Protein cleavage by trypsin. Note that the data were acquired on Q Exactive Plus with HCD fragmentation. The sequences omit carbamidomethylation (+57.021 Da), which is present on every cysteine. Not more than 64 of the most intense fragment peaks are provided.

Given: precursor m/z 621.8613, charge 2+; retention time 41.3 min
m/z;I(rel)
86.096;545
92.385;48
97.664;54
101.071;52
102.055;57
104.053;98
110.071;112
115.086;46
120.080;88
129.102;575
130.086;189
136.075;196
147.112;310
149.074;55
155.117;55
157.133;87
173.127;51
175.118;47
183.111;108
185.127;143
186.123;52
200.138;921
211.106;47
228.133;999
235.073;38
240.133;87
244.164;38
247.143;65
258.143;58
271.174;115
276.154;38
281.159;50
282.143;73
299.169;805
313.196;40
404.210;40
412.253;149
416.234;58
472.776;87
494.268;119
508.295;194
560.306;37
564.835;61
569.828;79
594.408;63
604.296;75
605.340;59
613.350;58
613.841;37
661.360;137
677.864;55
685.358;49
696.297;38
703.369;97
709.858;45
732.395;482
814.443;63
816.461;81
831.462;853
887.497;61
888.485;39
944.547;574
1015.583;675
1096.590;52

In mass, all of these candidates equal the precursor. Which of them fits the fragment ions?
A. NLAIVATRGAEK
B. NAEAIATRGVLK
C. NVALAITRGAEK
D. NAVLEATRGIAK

NLAIVATRGAEK, candidate A. Count of matched b and y ions: 16 for A, 3 for B, 7 for C and 3 for D.

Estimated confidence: 99%
Identified fragments: {"147.112": "y1+", "276.154": "y2+", "404.210": "y4+", "560.306": "y5+", "661.360": "y6+", "732.395": "y7+", "831.462": "y8+", "416.234": "y8++", "944.547": "y9+", "472.776": "y9++", "1015.583": "y10+", "508.295": "y10++", "564.835": "y11++", "228.133": "b2+", "299.169": "b3+", "412.253": "b4+", "129.102": "y1-H2O+", "130.086": "y1-NH3+", "258.143": "y2-H2O+", "814.443": "y8-NH3+", "211.106": "b2-NH3+", "281.159": "b3-H2O+", "282.143": "b3-NH3+", "200.138": "a2+", "271.174": "a3+", "613.350": "p-NH3++", "157.133": "int LA-CO", "185.127": "int LA", "86.096": "immonium L/I", "102.055": "immonium E"}